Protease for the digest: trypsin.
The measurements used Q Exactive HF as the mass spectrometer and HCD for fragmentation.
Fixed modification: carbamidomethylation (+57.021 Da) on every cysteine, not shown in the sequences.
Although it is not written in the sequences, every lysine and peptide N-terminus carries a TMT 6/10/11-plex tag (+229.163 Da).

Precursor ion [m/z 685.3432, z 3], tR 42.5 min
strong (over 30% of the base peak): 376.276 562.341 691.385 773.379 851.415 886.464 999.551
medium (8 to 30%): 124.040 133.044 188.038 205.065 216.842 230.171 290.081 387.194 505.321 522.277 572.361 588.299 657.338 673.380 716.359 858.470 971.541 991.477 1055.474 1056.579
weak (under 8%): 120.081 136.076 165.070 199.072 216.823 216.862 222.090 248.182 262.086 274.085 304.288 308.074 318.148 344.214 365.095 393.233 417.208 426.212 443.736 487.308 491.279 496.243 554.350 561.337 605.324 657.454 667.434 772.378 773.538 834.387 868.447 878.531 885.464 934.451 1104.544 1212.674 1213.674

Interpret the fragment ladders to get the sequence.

Neutral precursor mass: 2053.008 Da, from m/z 685.3432 at charge 3+.

With water plus a proton (19.018) as the starting point, the y ladder from the C-terminus reads:
y1 376.276: +357.258 = K(+229.16)
y2 505.321: +129.045 = E
y3 562.341: +57.020 = G
y4 691.385: +129.044 = E
y5 851.415: +160.030 = C(+57.02)
y7 1055.474: +204.059 = a gap, perhaps G + M(+15.99)
Last y -> MH+ (whole peptide): 998.54 = residues not identified by this step

b series (read from the N-terminus; start 1.007, a proton):
b? 588.299: +587.292 = residues not identified by this step
b? 716.359: +128.060 = Q
b? 773.379: +57.020 = G
b? 886.464: +113.085 = L/I
b? 999.551: +113.087 = L/I
b? 1056.579: +57.028 = G

Joining the ladders at b 1056.579 and y 851.415: 147.03 = M(+15.99)

Together the steps give {587.292}QGLLGM(+15.99)CEGEK, with each open stretch written as its mass. L stands for leucine or isoleucine, which have the same mass.

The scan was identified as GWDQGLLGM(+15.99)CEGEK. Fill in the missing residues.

The gap of 587.292 is (+229.16)-GWD, calculated 587.291.
The peptide's calculated mass is 2053.001 Da.

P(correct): 0.99
Peak assignments:
y3 562.341
b5 773.379
b6 886.464
y1 376.276
y5 851.415
y4 691.385
b7 999.551
tag ion 230.171
a6 858.470
y7-CH4SO 991.477
b3 588.299
b8 1056.579
y2 505.321
b4 716.359
y7 1055.474
internal GM(+15.99) 205.065
internal CE 290.081
immonium C(cam) 133.044
y4-H2O 673.380
internal CE-CO 262.086
y6-CH4SO 934.451
internal M(+15.99)C 308.074
internal GM(+15.99)C 365.095
y5^2 426.212
y5-H2O^2 417.208
y5-NH3 834.387
b6-H2O 868.447
internal LGM(+15.99) 318.148
y2-H2O 487.308